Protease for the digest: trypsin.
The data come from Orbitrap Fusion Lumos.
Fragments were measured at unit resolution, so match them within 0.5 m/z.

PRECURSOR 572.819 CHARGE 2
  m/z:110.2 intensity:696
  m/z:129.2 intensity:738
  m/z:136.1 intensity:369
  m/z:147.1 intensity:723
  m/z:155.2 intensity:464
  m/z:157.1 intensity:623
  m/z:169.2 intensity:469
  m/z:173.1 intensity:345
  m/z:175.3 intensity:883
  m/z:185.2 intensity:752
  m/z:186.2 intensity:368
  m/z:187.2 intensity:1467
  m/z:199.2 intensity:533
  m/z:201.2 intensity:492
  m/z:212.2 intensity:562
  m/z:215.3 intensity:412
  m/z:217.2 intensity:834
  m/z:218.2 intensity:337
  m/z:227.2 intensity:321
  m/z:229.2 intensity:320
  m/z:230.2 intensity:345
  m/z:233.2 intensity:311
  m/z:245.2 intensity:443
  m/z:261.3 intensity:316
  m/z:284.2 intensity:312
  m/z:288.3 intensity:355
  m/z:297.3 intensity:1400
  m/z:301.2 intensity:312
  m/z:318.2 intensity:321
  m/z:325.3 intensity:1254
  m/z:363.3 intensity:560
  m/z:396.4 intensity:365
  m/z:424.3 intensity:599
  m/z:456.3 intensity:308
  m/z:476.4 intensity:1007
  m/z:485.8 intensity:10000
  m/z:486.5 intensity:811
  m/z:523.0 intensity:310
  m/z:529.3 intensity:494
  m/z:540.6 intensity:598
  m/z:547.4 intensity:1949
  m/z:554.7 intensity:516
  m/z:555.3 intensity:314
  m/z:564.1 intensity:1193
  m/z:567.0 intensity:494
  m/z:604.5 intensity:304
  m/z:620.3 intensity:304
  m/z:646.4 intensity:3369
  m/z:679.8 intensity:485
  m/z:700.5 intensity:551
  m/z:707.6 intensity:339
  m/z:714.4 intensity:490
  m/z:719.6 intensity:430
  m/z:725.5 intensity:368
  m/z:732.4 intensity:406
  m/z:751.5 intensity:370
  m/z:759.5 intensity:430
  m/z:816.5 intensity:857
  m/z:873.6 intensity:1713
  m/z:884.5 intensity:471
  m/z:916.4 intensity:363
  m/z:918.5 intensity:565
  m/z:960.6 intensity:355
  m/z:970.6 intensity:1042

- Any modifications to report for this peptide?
  No.

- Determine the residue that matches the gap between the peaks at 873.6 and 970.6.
  Peak-to-peak difference 97.0; matches proline (P), residue mass 97.1.

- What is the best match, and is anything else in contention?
  SSPGGIVALTSR
Confidence in the match: almost certain, 99%

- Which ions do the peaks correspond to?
  147.1: a2 | 175.3: y1 or b2 | 245.2: y2-NH3 | 301.2: a4 | 363.3: y3 | 476.4: y4 | 485.8: y10^2+ | 547.4: y5 | 564.1: prec-H2O^2+ | 646.4: y6 | 759.5: y7 | 816.5: y8 | 873.6: y9 | 970.6: y10